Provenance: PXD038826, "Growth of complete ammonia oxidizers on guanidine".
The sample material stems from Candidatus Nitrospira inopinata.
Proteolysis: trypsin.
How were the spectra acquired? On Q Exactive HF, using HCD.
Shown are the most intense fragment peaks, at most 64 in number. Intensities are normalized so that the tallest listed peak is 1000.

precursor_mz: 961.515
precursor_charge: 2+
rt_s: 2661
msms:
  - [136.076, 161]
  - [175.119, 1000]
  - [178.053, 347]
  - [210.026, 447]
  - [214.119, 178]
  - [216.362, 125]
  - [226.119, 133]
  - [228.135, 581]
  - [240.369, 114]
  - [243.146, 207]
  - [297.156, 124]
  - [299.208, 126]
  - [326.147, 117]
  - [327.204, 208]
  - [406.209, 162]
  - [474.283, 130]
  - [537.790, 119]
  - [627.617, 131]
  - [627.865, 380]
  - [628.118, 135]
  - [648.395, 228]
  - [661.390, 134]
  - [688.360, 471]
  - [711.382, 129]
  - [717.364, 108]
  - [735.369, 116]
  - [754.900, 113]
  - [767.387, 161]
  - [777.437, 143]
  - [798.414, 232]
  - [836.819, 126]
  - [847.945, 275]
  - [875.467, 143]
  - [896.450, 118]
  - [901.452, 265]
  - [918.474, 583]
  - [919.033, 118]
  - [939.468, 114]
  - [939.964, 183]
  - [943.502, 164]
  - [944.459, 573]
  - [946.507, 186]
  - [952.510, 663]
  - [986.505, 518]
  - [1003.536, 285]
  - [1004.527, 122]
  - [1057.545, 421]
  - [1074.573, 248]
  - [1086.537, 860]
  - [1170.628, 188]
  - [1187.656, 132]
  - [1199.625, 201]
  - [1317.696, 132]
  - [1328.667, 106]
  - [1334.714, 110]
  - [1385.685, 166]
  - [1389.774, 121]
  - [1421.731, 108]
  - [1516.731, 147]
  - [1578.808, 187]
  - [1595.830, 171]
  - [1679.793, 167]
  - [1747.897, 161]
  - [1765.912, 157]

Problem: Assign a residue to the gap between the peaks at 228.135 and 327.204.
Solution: The difference is 99.069, which corresponds to valine (V), residue mass 99.068.

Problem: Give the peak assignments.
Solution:
* 175.119 = y1+ +R
* 648.395 = y5+
* 777.437 = y6+ +E
* 1003.536 = y8+ +PE
* 1074.573 = y9+ +A
* 537.790 = y9++
* 1187.656 = y10+ +I
* 1334.714 = y11+ +F
* 711.382 = y12++ +S
* 754.900 = y13++ +S
* 1595.830 = y14+ +S
* 798.414 = y14++
* 847.945 = y15++ +V
* 228.135 = b3+ +AGV
* 327.204 = b4+ +V
* 735.369 = b8+
* 1747.897 = b17+
* 986.505 = y8-NH3+
* 1057.545 = y9-NH3+
* 1170.628 = y10-NH3+
* 1317.696 = y11-NH3+
* 1578.808 = y14-NH3+
* 717.364 = b8-H2O+
* 299.208 = a4+
* 952.510 = parent-H2O++
* 474.283 = internal FGLR

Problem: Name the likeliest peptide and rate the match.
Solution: AGVVSSSFIAPEEFGLRR
Match probability: 0.99
Other possibilities: none found

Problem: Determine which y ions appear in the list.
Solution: y1, y5, y6, y8, y9, y10, y11, y12, y13, y14 and y15.

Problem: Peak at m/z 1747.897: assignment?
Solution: The signal at m/z 1747.897 is annotated b17+: the first 17 residues (AGVVSSSFIAPEEFGLR), charge 1+.

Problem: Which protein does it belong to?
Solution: Anthranilate phosphoribosyltransferase (trpD, A0A0S4KV69), residues 240 to 257.

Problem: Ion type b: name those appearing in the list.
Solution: b3, b4, b8 and b17.